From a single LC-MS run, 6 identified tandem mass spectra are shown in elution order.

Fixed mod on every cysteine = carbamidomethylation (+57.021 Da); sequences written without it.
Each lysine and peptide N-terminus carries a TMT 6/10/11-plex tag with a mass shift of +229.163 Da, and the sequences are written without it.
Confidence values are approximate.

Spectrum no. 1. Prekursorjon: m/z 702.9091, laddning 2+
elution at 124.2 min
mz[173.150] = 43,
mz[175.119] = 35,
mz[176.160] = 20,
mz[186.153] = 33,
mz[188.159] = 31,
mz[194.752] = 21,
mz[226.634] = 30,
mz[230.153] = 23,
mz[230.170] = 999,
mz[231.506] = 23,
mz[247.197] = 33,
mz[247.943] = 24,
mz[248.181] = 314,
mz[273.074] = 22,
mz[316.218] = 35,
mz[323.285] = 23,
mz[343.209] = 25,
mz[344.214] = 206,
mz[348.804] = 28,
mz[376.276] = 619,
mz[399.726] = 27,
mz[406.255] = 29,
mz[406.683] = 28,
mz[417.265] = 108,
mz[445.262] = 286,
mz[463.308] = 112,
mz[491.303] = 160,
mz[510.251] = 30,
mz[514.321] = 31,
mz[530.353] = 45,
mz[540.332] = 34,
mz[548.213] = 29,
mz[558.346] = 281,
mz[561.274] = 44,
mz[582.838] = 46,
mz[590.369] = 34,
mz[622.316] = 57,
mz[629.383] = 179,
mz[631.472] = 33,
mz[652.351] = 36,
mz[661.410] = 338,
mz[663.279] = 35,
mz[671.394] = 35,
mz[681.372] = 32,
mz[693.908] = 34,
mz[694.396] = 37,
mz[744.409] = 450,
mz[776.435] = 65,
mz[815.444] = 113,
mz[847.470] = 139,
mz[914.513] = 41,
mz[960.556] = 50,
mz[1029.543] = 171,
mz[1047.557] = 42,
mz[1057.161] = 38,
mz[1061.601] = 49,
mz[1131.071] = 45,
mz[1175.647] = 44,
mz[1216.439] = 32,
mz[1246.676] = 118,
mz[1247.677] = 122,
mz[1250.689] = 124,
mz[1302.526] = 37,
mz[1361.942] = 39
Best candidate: NTLADAVDK
Estimated probability: 99%
Mods: only the fixed ones
Mass error: +0.8 ppm
Explained intensity: 69%
Assigned peaks:
mz[173.150] = 43 n/a,
mz[175.119] = 35 n/a,
mz[176.160] = 20 n/a,
mz[186.153] = 33 n/a,
mz[188.159] = 31 n/a,
mz[194.752] = 21 n/a,
mz[226.634] = 30 n/a,
mz[230.153] = 23 n/a,
mz[230.170] = 999 cleaved tag,
mz[231.506] = 23 n/a,
mz[247.197] = 33 n/a,
mz[247.943] = 24 n/a,
mz[248.181] = 314 n/a,
mz[273.074] = 22 n/a,
mz[316.218] = 35 a1,
mz[323.285] = 23 n/a,
mz[343.209] = 25 n/a,
mz[344.214] = 206 b1,
mz[348.804] = 28 n/a,
mz[376.276] = 619 y1,
mz[399.726] = 27 n/a,
mz[406.255] = 29 n/a,
mz[406.683] = 28 n/a,
mz[417.265] = 108 a2,
mz[445.262] = 286 b2,
mz[463.308] = 112 n/a,
mz[491.303] = 160 y2,
mz[510.251] = 30 n/a,
mz[514.321] = 31 n/a,
mz[530.353] = 45 a3,
mz[540.332] = 34 b3-H2O,
mz[548.213] = 29 n/a,
mz[558.346] = 281 b3,
mz[561.274] = 44 n/a,
mz[582.838] = 46 n/a,
mz[590.369] = 34 y3,
mz[622.316] = 57 n/a,
mz[629.383] = 179 b4,
mz[631.472] = 33 n/a,
mz[652.351] = 36 n/a,
mz[661.410] = 338 y4,
mz[663.279] = 35 n/a,
mz[671.394] = 35 n/a,
mz[681.372] = 32 n/a,
mz[693.908] = 34 prec-H2O^2+,
mz[694.396] = 37 prec-NH3^2+,
mz[744.409] = 450 b5,
mz[776.435] = 65 y5,
mz[815.444] = 113 b6,
mz[847.470] = 139 y6,
mz[914.513] = 41 b7,
mz[960.556] = 50 y7,
mz[1029.543] = 171 b8,
mz[1047.557] = 42 n/a,
mz[1057.161] = 38 n/a,
mz[1061.601] = 49 y8,
mz[1131.071] = 45 n/a,
mz[1175.647] = 44 n/a,
mz[1216.439] = 32 n/a,
mz[1246.676] = 118 n/a,
mz[1247.677] = 122 n/a,
mz[1250.689] = 124 n/a,
mz[1302.526] = 37 n/a,
mz[1361.942] = 39 n/a

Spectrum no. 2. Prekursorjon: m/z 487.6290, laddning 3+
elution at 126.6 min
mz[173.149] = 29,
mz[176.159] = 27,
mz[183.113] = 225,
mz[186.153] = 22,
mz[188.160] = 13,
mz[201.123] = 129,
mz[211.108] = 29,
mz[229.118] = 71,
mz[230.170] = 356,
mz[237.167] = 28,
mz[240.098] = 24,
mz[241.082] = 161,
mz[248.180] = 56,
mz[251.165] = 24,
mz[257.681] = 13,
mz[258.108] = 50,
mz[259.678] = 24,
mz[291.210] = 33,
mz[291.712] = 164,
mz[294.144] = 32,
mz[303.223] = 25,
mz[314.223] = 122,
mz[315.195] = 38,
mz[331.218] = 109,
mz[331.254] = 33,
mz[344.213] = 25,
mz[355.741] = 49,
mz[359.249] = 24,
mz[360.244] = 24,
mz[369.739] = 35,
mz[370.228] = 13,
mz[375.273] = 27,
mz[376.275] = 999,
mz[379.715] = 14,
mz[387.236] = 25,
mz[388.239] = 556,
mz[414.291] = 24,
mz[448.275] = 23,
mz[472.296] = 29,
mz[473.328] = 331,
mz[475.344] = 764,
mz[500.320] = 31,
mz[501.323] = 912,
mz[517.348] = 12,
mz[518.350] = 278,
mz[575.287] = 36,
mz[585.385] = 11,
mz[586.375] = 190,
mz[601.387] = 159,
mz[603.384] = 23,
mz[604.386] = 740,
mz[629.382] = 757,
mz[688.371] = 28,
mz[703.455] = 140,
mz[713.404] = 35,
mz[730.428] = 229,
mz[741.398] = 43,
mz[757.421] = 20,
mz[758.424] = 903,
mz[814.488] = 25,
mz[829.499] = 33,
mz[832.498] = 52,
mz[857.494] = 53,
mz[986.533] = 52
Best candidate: TGLQEVEVK
Estimated probability: 99%
Mods: only the fixed ones
Mass error: -0.0 ppm
Explained intensity: 81%
Assigned peaks:
mz[173.149] = 29 n/a,
mz[176.159] = 27 n/a,
mz[183.113] = 225 n/a,
mz[186.153] = 22 n/a,
mz[188.160] = 13 n/a,
mz[201.123] = 129 internal-EV-CO,
mz[211.108] = 29 internal-EV-H2O,
mz[229.118] = 71 internal-EV,
mz[230.170] = 356 cleaved tag,
mz[237.167] = 28 n/a,
mz[240.098] = 24 internal-QE-H2O,
mz[241.082] = 161 n/a,
mz[248.180] = 56 n/a,
mz[251.165] = 24 n/a,
mz[257.681] = 13 n/a,
mz[258.108] = 50 internal-QE,
mz[259.678] = 24 n/a,
mz[291.210] = 33 n/a,
mz[291.712] = 164 n/a,
mz[294.144] = 32 n/a,
mz[303.223] = 25 a1,
mz[314.223] = 122 n/a,
mz[315.195] = 38 n/a,
mz[331.218] = 109 b1,
mz[331.254] = 33 n/a,
mz[344.213] = 25 n/a,
mz[355.741] = 49 n/a,
mz[359.249] = 24 y1-NH3,
mz[360.244] = 24 a2,
mz[369.739] = 35 n/a,
mz[370.228] = 13 b2-H2O,
mz[375.273] = 27 n/a,
mz[376.275] = 999 y1,
mz[379.715] = 14 n/a,
mz[387.236] = 25 n/a,
mz[388.239] = 556 b2,
mz[414.291] = 24 n/a,
mz[448.275] = 23 n/a,
mz[472.296] = 29 n/a,
mz[473.328] = 331 a3,
mz[475.344] = 764 y2,
mz[500.320] = 31 n/a,
mz[501.323] = 912 b3,
mz[517.348] = 12 n/a,
mz[518.350] = 278 n/a,
mz[575.287] = 36 n/a,
mz[585.385] = 11 n/a,
mz[586.375] = 190 y3-H2O,
mz[601.387] = 159 a4,
mz[603.384] = 23 n/a,
mz[604.386] = 740 y3,
mz[629.382] = 757 b4,
mz[688.371] = 28 n/a,
mz[703.455] = 140 y4,
mz[713.404] = 35 n/a,
mz[730.428] = 229 a5,
mz[741.398] = 43 b5-NH3,
mz[757.421] = 20 n/a,
mz[758.424] = 903 b5,
mz[814.488] = 25 y5-H2O,
mz[829.499] = 33 a6,
mz[832.498] = 52 y5,
mz[857.494] = 53 b6,
mz[986.533] = 52 b7

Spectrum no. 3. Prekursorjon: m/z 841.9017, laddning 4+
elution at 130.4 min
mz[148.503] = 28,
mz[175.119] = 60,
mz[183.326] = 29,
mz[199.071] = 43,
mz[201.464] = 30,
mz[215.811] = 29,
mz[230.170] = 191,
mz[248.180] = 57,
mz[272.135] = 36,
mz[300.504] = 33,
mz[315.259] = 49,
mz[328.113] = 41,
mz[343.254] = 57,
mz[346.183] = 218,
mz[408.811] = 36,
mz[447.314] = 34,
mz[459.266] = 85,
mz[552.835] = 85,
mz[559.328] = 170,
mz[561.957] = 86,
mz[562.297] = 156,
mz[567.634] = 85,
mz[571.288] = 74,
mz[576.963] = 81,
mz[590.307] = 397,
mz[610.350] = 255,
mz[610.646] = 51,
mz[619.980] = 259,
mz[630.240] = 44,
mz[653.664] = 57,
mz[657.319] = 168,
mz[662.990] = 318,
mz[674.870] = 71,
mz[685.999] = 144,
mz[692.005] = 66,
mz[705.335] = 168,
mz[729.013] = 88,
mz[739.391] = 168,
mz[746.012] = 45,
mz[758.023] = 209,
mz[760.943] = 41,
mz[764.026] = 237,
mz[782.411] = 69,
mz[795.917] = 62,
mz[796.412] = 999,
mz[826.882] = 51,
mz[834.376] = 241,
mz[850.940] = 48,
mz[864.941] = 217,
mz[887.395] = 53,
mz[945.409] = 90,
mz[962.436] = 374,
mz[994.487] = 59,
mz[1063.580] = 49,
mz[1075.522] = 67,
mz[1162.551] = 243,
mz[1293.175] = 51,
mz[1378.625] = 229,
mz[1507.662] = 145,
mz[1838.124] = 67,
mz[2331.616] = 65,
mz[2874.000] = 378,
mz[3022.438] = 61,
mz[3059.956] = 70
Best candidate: LTDTSKDEENHEESESLQEDMLGNR
Estimated probability: 99%
Mods: only the fixed ones
Mass error: -0.0 ppm
Explained intensity: 68%
Assigned peaks:
mz[148.503] = 28 n/a,
mz[175.119] = 60 y1,
mz[183.326] = 29 n/a,
mz[199.071] = 43 n/a,
mz[201.464] = 30 n/a,
mz[215.811] = 29 n/a,
mz[230.170] = 191 cleaved tag,
mz[248.180] = 57 n/a,
mz[272.135] = 36 y2-NH3,
mz[300.504] = 33 n/a,
mz[315.259] = 49 a1,
mz[328.113] = 41 n/a,
mz[343.254] = 57 b1,
mz[346.183] = 218 y3,
mz[408.811] = 36 n/a,
mz[447.314] = 34 n/a,
mz[459.266] = 85 y4,
mz[552.835] = 85 b6^2+,
mz[559.328] = 170 b3,
mz[561.957] = 86 n/a,
mz[562.297] = 156 n/a,
mz[567.634] = 85 n/a,
mz[571.288] = 74 n/a,
mz[576.963] = 81 b11^3+,
mz[590.307] = 397 y5,
mz[610.350] = 255 b7^2+,
mz[610.646] = 51 n/a,
mz[619.980] = 259 b12^3+,
mz[630.240] = 44 n/a,
mz[653.664] = 57 n/a,
mz[657.319] = 168 n/a,
mz[662.990] = 318 b13^3+,
mz[674.870] = 71 b8^2+,
mz[685.999] = 144 n/a,
mz[692.005] = 66 b14^3+,
mz[705.335] = 168 y6,
mz[729.013] = 88 n/a,
mz[739.391] = 168 b9^2+,
mz[746.012] = 45 n/a,
mz[758.023] = 209 n/a,
mz[760.943] = 41 n/a,
mz[764.026] = 237 b16^3+,
mz[782.411] = 69 n/a,
mz[795.917] = 62 n/a,
mz[796.412] = 999 b10^2+,
mz[826.882] = 51 n/a,
mz[834.376] = 241 y7,
mz[850.940] = 48 n/a,
mz[864.941] = 217 b11^2+,
mz[887.395] = 53 y15^2+,
mz[945.409] = 90 y8-NH3,
mz[962.436] = 374 y8,
mz[994.487] = 59 n/a,
mz[1063.580] = 49 n/a,
mz[1075.522] = 67 y9,
mz[1162.551] = 243 y10,
mz[1293.175] = 51 n/a,
mz[1378.625] = 229 y12,
mz[1507.662] = 145 y13,
mz[1838.124] = 67 n/a,
mz[2331.616] = 65 n/a,
mz[2874.000] = 378 n/a,
mz[3022.438] = 61 n/a,
mz[3059.956] = 70 n/a

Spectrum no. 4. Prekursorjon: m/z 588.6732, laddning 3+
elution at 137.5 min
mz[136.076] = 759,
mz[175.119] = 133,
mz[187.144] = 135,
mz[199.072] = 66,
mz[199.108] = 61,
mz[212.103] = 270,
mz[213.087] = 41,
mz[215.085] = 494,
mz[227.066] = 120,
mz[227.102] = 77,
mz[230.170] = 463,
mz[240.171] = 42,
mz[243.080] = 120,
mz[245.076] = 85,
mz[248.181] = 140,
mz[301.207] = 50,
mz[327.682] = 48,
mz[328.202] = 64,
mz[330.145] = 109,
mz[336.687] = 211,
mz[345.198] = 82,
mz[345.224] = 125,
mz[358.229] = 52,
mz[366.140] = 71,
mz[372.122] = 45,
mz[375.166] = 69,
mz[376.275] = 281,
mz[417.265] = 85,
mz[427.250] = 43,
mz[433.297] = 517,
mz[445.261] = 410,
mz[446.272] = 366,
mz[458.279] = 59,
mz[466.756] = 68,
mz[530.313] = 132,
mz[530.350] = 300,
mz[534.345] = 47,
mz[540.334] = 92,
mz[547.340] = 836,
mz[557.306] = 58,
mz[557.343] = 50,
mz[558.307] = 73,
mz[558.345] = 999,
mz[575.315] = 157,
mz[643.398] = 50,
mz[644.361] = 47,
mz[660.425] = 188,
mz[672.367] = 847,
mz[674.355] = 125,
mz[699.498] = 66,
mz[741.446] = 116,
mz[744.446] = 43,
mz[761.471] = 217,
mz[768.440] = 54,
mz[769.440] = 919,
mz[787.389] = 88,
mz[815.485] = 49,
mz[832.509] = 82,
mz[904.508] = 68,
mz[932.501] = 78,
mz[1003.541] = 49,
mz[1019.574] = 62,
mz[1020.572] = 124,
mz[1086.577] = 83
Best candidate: AGSLPNYATINGK
Estimated probability: 99%
Mods: only the fixed ones
Mass error: -0.3 ppm
Explained intensity: 62%
Assigned peaks:
mz[136.076] = 759 Y immonium,
mz[175.119] = 133 n/a,
mz[187.144] = 135 n/a,
mz[199.072] = 66 n/a,
mz[199.108] = 61 n/a,
mz[212.103] = 270 internal-PN,
mz[213.087] = 41 n/a,
mz[215.085] = 494 n/a,
mz[227.066] = 120 n/a,
mz[227.102] = 77 n/a,
mz[230.170] = 463 cleaved tag,
mz[240.171] = 42 n/a,
mz[243.080] = 120 n/a,
mz[245.076] = 85 n/a,
mz[248.181] = 140 n/a,
mz[301.207] = 50 b1,
mz[327.682] = 48 n/a,
mz[328.202] = 64 n/a,
mz[330.145] = 109 n/a,
mz[336.687] = 211 n/a,
mz[345.198] = 82 n/a,
mz[345.224] = 125 n/a,
mz[358.229] = 52 b2,
mz[366.140] = 71 n/a,
mz[372.122] = 45 n/a,
mz[375.166] = 69 internal-PNY,
mz[376.275] = 281 y1,
mz[417.265] = 85 a3,
mz[427.250] = 43 b3-H2O,
mz[433.297] = 517 y2,
mz[445.261] = 410 b3,
mz[446.272] = 366 n/a,
mz[458.279] = 59 n/a,
mz[466.756] = 68 n/a,
mz[530.313] = 132 y3-NH3,
mz[530.350] = 300 a4,
mz[534.345] = 47 n/a,
mz[540.334] = 92 b4-H2O,
mz[547.340] = 836 y3,
mz[557.306] = 58 n/a,
mz[557.343] = 50 n/a,
mz[558.307] = 73 n/a,
mz[558.345] = 999 b4,
mz[575.315] = 157 n/a,
mz[643.398] = 50 y4-NH3,
mz[644.361] = 47 n/a,
mz[660.425] = 188 y4,
mz[672.367] = 847 n/a,
mz[674.355] = 125 n/a,
mz[699.498] = 66 n/a,
mz[741.446] = 116 a6,
mz[744.446] = 43 y5-NH3,
mz[761.471] = 217 y5,
mz[768.440] = 54 n/a,
mz[769.440] = 919 b6,
mz[787.389] = 88 n/a,
mz[815.485] = 49 y6-NH3,
mz[832.509] = 82 y6,
mz[904.508] = 68 a7,
mz[932.501] = 78 b7,
mz[1003.541] = 49 b8,
mz[1019.574] = 62 n/a,
mz[1020.572] = 124 n/a,
mz[1086.577] = 83 b9-H2O

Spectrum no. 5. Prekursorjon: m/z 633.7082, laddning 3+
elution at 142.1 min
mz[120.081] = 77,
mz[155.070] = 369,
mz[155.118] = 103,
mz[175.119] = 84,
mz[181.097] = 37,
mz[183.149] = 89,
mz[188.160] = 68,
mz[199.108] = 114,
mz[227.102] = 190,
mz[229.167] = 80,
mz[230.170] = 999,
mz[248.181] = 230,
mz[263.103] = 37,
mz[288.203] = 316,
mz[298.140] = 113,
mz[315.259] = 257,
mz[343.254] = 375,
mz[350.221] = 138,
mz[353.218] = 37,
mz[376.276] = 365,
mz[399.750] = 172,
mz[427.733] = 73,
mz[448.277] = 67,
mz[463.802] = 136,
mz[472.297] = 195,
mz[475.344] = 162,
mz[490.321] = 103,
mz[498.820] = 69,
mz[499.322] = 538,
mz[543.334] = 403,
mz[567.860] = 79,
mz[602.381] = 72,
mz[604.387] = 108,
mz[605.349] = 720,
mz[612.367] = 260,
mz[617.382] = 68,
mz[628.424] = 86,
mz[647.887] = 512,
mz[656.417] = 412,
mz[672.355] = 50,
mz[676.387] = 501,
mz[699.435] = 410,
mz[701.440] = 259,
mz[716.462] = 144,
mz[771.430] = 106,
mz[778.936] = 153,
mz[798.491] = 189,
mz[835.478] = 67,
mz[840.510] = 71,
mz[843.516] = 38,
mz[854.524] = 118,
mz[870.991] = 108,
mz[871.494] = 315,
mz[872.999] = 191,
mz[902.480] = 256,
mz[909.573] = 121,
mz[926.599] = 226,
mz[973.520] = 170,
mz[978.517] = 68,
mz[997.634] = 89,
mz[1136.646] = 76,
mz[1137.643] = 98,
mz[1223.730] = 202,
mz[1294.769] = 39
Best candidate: LFDAPEAPLPSRK
Estimated probability: 99%
Mods: only the fixed ones
Mass error: -0.2 ppm
Explained intensity: 59%
Assigned peaks:
mz[120.081] = 77 F immonium,
mz[155.070] = 369 n/a,
mz[155.118] = 103 n/a,
mz[175.119] = 84 n/a,
mz[181.097] = 37 n/a,
mz[183.149] = 89 n/a,
mz[188.160] = 68 n/a,
mz[199.108] = 114 internal-PE-CO,
mz[227.102] = 190 internal-PE,
mz[229.167] = 80 n/a,
mz[230.170] = 999 cleaved tag,
mz[248.181] = 230 n/a,
mz[263.103] = 37 internal-FD,
mz[288.203] = 316 n/a,
mz[298.140] = 113 internal-APE,
mz[315.259] = 257 a1,
mz[343.254] = 375 b1,
mz[350.221] = 138 y4-NH3^2+,
mz[353.218] = 37 n/a,
mz[376.276] = 365 y1,
mz[399.750] = 172 n/a,
mz[427.733] = 73 n/a,
mz[448.277] = 67 n/a,
mz[463.802] = 136 y6^2+,
mz[472.297] = 195 n/a,
mz[475.344] = 162 n/a,
mz[490.321] = 103 b2,
mz[498.820] = 69 n/a,
mz[499.322] = 538 y7^2+,
mz[543.334] = 403 n/a,
mz[567.860] = 79 n/a,
mz[602.381] = 72 y3-NH3,
mz[604.387] = 108 n/a,
mz[605.349] = 720 b3,
mz[612.367] = 260 y9^2+,
mz[617.382] = 68 n/a,
mz[628.424] = 86 n/a,
mz[647.887] = 512 y10^2+,
mz[656.417] = 412 n/a,
mz[672.355] = 50 n/a,
mz[676.387] = 501 b4,
mz[699.435] = 410 y4-NH3,
mz[701.440] = 259 n/a,
mz[716.462] = 144 y4,
mz[771.430] = 106 n/a,
mz[778.936] = 153 y12^2+,
mz[798.491] = 189 n/a,
mz[835.478] = 67 n/a,
mz[840.510] = 71 n/a,
mz[843.516] = 38 n/a,
mz[854.524] = 118 n/a,
mz[870.991] = 108 n/a,
mz[871.494] = 315 n/a,
mz[872.999] = 191 n/a,
mz[902.480] = 256 b6,
mz[909.573] = 121 y6-NH3,
mz[926.599] = 226 y6,
mz[973.520] = 170 b7,
mz[978.517] = 68 n/a,
mz[997.634] = 89 y7,
mz[1136.646] = 76 n/a,
mz[1137.643] = 98 n/a,
mz[1223.730] = 202 y9,
mz[1294.769] = 39 y10

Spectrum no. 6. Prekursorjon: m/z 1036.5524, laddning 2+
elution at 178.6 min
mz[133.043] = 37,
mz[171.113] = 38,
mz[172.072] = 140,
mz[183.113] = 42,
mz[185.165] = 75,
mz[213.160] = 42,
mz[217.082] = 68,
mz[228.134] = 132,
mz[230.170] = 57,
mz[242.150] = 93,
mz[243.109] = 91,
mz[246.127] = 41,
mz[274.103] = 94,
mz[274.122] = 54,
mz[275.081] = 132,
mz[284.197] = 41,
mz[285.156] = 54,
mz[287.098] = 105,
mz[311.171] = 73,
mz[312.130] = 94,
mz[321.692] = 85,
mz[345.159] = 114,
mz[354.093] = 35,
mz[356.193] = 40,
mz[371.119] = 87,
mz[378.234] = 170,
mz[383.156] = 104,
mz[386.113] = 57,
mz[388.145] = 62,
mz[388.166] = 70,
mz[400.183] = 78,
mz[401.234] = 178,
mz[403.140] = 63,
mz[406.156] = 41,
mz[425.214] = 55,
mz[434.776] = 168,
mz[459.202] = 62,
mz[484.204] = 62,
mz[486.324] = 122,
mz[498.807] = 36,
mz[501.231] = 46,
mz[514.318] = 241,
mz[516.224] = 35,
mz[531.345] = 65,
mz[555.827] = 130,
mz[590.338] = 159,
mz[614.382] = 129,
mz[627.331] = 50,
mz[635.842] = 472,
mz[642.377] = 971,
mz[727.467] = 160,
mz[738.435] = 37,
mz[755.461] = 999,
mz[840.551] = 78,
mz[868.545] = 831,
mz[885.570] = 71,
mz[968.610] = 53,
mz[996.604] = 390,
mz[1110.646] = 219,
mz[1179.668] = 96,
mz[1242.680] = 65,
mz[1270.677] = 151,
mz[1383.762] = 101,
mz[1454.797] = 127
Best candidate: GNLQLLQNCLAVLNGDT
Estimated probability: 99%
Mods: only the fixed ones
Mass error: -1.6 ppm
Explained intensity: 76%
Assigned peaks:
mz[133.043] = 37 C(cam) immonium,
mz[171.113] = 38 internal-AV,
mz[172.072] = 140 internal-NG,
mz[183.113] = 42 n/a,
mz[185.165] = 75 internal-VL-CO,
mz[213.160] = 42 internal-VL,
mz[217.082] = 68 y2-H2O,
mz[228.134] = 132 internal-NL,
mz[230.170] = 57 cleaved tag,
mz[242.150] = 93 internal-LQ,
mz[243.109] = 91 internal-QN,
mz[246.127] = 41 internal-CL-CO,
mz[274.103] = 94 y3-H2O,
mz[274.122] = 54 internal-CL,
mz[275.081] = 132 internal-NC,
mz[284.197] = 41 internal-LAV,
mz[285.156] = 54 internal-LNG,
mz[287.098] = 105 internal-NGD,
mz[311.171] = 73 n/a,
mz[312.130] = 94 n/a,
mz[321.692] = 85 n/a,
mz[345.159] = 114 internal-CLA,
mz[354.093] = 35 n/a,
mz[356.193] = 40 internal-NLQ,
mz[371.119] = 87 n/a,
mz[378.234] = 170 n/a,
mz[383.156] = 104 n/a,
mz[386.113] = 57 n/a,
mz[388.145] = 62 y4-H2O,
mz[388.166] = 70 internal-NCL,
mz[400.183] = 78 internal-LNGD,
mz[401.234] = 178 b2,
mz[403.140] = 63 internal-QNC,
mz[406.156] = 41 y4,
mz[425.214] = 55 n/a,
mz[434.776] = 168 n/a,
mz[459.202] = 62 internal-NCLA,
mz[484.204] = 62 n/a,
mz[486.324] = 122 a3,
mz[498.807] = 36 n/a,
mz[501.231] = 46 y5-H2O,
mz[514.318] = 241 b3,
mz[516.224] = 35 internal-LQNC,
mz[531.345] = 65 n/a,
mz[555.827] = 130 n/a,
mz[590.338] = 159 n/a,
mz[614.382] = 129 a4,
mz[627.331] = 50 n/a,
mz[635.842] = 472 n/a,
mz[642.377] = 971 b4,
mz[727.467] = 160 a5,
mz[738.435] = 37 b5-NH3,
mz[755.461] = 999 b5,
mz[840.551] = 78 a6,
mz[868.545] = 831 b6,
mz[885.570] = 71 n/a,
mz[968.610] = 53 a7,
mz[996.604] = 390 b7,
mz[1110.646] = 219 b8,
mz[1179.668] = 96 n/a,
mz[1242.680] = 65 a9,
mz[1270.677] = 151 b9,
mz[1383.762] = 101 b10,
mz[1454.797] = 127 b11

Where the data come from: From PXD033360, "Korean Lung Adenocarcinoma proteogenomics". This sample is of Homo sapiens origin. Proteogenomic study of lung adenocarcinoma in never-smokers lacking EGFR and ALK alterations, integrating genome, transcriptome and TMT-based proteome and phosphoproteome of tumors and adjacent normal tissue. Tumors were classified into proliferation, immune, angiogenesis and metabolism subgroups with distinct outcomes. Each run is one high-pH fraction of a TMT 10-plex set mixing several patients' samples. Sample details: material: lung tissue; clinical group: never-smoker lung adenocarcinoma without EGFR or ALK alteration; extract: tryptic peptides, high-pH reversed-phase fraction, global proteome; fraction: 11. Protein digestion was performed with trypsin. Spectra from Q Exactive, fragmentation method HCD.